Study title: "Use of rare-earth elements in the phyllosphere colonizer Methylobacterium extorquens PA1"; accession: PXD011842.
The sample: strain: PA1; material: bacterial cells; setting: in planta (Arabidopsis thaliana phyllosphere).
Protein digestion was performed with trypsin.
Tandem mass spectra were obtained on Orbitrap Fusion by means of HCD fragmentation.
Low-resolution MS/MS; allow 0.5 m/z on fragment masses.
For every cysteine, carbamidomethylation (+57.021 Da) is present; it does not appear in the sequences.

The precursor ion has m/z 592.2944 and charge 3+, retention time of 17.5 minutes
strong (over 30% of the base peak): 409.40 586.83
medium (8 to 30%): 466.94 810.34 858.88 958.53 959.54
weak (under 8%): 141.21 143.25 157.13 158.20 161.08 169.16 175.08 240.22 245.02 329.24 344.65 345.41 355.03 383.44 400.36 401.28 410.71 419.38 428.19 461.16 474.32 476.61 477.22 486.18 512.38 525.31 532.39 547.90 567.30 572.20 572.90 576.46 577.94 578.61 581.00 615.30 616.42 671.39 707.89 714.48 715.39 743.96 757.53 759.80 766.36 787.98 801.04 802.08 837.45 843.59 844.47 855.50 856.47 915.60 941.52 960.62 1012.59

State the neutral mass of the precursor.
1773.861 Da, the result of (m/z minus 1.00728) times 3.

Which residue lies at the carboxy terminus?
R, arginine.

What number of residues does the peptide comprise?
Residue count: 15.

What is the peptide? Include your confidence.
RTEVEVEDERGNVSR
Assignment confidence: 99%
Alternative assignments: none

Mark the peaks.
157.13	y1-H2O
175.08	y1
240.22	b2-H2O
409.40	y7 2+
466.94	y8 2+
532.39	y5
581.00	y10 2+
615.30	b5
616.42	b5 isotope
671.39	y6-NH3
757.53	b13 2+
810.34	y14 2+
843.59	b7
958.53	b8
959.54	b8 isotope

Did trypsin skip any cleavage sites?
After R1 and R10; 2 in total.

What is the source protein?
YsnF/AvaK domain-containing protein (KEC54_21560, A0AAX3WEJ3), residues 271 to 285 (not unique: other genes encoding it, 2).

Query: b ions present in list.
b5, b7, b8 and b13.

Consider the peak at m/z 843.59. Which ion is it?
The ion at m/z 843.59 is b7, corresponding to the first 7 residues (RTEVEVE), charge 1+.